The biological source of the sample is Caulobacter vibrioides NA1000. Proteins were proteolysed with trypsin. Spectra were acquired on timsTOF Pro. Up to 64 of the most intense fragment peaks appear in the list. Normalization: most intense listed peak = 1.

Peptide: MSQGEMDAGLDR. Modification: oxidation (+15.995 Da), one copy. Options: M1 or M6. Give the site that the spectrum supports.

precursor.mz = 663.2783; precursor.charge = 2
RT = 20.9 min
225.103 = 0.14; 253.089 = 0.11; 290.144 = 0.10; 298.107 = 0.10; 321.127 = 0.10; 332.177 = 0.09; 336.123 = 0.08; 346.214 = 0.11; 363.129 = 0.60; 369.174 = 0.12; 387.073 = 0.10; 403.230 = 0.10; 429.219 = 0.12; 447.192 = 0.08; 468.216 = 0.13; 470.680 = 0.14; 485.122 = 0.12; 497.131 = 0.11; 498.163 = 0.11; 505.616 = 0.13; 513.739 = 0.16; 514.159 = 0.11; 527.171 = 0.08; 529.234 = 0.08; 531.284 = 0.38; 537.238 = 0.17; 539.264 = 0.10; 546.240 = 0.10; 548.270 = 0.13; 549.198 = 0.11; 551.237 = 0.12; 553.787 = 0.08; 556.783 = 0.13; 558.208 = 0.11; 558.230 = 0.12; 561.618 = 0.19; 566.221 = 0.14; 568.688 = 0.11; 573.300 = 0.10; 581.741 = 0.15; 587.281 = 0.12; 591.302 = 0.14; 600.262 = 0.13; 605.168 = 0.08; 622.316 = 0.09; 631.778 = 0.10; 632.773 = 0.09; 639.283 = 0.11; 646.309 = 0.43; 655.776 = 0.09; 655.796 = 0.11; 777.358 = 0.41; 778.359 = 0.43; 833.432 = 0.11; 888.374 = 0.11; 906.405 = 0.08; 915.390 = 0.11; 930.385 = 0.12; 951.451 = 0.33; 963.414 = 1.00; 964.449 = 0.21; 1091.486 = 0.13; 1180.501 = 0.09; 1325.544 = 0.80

The site is M1, that is, M(ox)SQGEMDAGLDR. The evidence from b3 at 363.129, y7 at 777.358 and y9 at 963.414 fits M1 and not M6.

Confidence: confident
Assignments: 290.144 [y2], 363.129 [b3], 403.230 [y3], 531.284 [y5], 537.238 [y10-H2O^2], 546.240 [y10^2], 549.198 [b5], 646.309 [y6], 777.358 [y7], 888.374 [y8-H2O], 906.405 [y8], 963.414 [y9], 1091.486 [y10], 1325.544 [p]